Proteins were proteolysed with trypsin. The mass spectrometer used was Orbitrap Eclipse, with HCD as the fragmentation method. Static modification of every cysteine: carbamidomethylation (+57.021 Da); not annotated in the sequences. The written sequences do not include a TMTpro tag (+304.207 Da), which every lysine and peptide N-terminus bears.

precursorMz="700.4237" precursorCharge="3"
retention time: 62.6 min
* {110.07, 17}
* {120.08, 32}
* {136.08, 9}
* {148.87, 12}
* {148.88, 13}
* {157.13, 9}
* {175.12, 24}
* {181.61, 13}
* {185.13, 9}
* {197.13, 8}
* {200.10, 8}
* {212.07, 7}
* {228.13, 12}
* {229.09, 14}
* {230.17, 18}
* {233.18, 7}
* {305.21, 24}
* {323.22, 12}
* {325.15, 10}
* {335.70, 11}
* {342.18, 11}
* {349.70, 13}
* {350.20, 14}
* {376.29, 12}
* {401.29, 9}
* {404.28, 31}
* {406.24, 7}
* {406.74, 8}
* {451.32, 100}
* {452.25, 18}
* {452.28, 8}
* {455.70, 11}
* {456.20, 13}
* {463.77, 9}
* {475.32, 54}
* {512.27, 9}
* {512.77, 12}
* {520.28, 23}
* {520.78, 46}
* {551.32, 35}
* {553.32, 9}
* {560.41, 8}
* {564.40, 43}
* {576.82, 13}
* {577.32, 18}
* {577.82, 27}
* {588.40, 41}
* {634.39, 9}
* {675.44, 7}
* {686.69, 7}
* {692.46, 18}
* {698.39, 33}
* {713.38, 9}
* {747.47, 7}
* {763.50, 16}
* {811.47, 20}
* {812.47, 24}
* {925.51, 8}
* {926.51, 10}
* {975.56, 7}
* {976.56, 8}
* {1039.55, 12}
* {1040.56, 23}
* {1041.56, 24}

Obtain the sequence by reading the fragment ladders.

The neutral mass of the precursor (m/z 700.4237, 3+) is 2098.249 Da.

y ladder from the C-terminus, baseline water + proton = 19.018:
y1 451.32: +432.30 = K(+304.21)
y2 564.40: +113.08 = L/I
y3 692.46: +128.06 = Q
y4 763.50: +71.04 = A
Mass difference, last y ion to MH+: 1335.76 = residues not identified by this step

With a proton (1.007) as the starting point, the b ladder from the N-terminus reads:
b1 452.25: +451.24 = M(+15.99) with the terminal +304.21
b2 551.32: +99.07 = V
b3 698.39: +147.07 = F
b4 811.47: +113.08 = L/I
b5 925.51: +114.04 = N
b6 1039.55: +114.04 = N

From b 1039.55, y 763.50 and the neutral mass: 297.21 = residues not identified by this step

Result: M[+15.9949]VFLNN[gap 297.21]AQLK, incomplete where a mass is shown. Mass does not tell L from I, so L stands for either.

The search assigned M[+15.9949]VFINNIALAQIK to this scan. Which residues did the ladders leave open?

297.21 Da is IAL, whose residues add up to 297.205.
Whole peptide: calculated 2098.247 Da, measured 2098.249.

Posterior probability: 99%
Identified fragments: 451.32 y1, 564.40 y2, 692.46 y3, 763.50 y4, 452.25 b1, 551.32 b2, 698.39 b3, 811.47 b4, 925.51 b5, 1039.55 b6, 675.44 y3-NH3, 634.39 b3-CH4SO, 747.47 b4-CH4SO, 975.56 b6-CH4SO, 342.18 INN internal, 120.08 Imm-F, 305.21 tag ion, 976.56 b6-CH4SO isotope